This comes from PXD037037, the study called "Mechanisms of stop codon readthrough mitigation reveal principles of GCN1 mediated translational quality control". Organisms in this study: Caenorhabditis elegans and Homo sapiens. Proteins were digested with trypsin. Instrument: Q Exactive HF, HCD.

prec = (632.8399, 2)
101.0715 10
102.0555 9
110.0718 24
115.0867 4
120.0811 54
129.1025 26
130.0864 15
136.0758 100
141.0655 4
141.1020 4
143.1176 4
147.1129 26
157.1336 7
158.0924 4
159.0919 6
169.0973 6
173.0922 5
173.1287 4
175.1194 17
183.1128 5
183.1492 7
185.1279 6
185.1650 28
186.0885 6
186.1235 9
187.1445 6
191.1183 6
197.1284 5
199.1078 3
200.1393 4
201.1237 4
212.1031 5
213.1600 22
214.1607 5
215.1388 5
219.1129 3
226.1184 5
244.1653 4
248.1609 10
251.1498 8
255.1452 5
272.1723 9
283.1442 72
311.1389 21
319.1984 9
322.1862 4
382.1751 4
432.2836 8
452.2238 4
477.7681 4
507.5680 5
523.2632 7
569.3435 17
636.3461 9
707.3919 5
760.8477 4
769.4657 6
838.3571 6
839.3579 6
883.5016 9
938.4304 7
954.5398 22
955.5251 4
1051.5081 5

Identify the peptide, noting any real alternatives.
YFANSIHLATK
Certainty: very strong, 99%

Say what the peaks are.
immonium H 110.07, immonium F 120.08, y1-H2O 129.10, y1-NH3 130.09, immonium Y 136.08, y1 147.11, int LA-CO 157.13, int AN-CO 158.09, int AT 173.09, int SI-CO 173.13, int SI-H2O 183.11, int LA 185.13, int AN 186.09, int FA-CO 191.12, int SI 201.12, int FA 219.11, y2 248.16, int IH 251.15, a2 283.14, b2 311.14, y3 319.20, int HLA 322.19, b3 382.18, y4 432.28, int NSIH 452.22, y9++ 477.77, y5 569.34, y7 769.47, y8 883.50, y9 954.54

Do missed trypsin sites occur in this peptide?
No, none.

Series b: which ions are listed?
b2 and b3.